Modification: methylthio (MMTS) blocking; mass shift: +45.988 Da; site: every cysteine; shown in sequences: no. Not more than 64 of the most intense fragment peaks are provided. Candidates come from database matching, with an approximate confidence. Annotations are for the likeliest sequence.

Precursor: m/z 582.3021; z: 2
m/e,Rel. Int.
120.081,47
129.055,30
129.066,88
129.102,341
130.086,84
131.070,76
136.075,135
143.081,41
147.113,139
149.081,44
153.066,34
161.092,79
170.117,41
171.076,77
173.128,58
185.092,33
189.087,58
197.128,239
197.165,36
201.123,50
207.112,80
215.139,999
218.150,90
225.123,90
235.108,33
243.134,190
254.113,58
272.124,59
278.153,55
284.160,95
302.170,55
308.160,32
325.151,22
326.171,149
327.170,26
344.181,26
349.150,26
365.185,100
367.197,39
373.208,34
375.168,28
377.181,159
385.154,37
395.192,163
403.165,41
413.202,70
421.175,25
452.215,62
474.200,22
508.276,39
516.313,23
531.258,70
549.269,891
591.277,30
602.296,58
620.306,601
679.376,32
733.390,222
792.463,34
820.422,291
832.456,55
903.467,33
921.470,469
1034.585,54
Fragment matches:
y1+: 147.113
y2+: 278.153
y3+: 365.185
y4+: 452.215
y5+: 549.269
y6+: 620.306
y7+: 733.390
y7++: 367.197
y8+: 820.422
y9+: 921.470
b2+: 243.134
b3+: 344.181
y1-H2O+: 129.102
y1-NH3+: 130.086
y5-H2O+: 531.258
y6-H2O+: 602.296
y9-H2O+: 903.467
b2-H2O+: 225.123
b3-H2O+: 326.171
b4-H2O+: 413.202
a2+: 215.139
internal-TS-CO: 161.092
internal-TS-H2O: 171.076
internal-SL-CO: 173.128
internal-PS: 185.092
internal-TS: 189.087
internal-SL: 201.123
internal-PSS-H2O: 254.113
internal-PSS: 272.124
internal-ITS-H2O: 284.160
internal-ITS: 302.170
internal-TSLA: 373.208
internal-PSSM: 403.165
Top candidate: EITSLAPSSMK - confident
Modified residues: none
Theoretical neutral mass: 1162.5904 Da
Error: -0.6 ppm
Matched intensity: 76%
Bond coverage: 9 of 10
Likely co-fragmented peptide: KIELYNAIAK (2+, m/z 581.84): y2+ 218.150, y5+ 516.313, y6+ 679.376, y7+ 792.463, b7+ 832.456, y9+ 1034.585

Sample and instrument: The sample is from Marchantia polymorpha. Digestion protease: trypsin. Spectra from Orbitrap Exploris 480, fragmentation method HCD.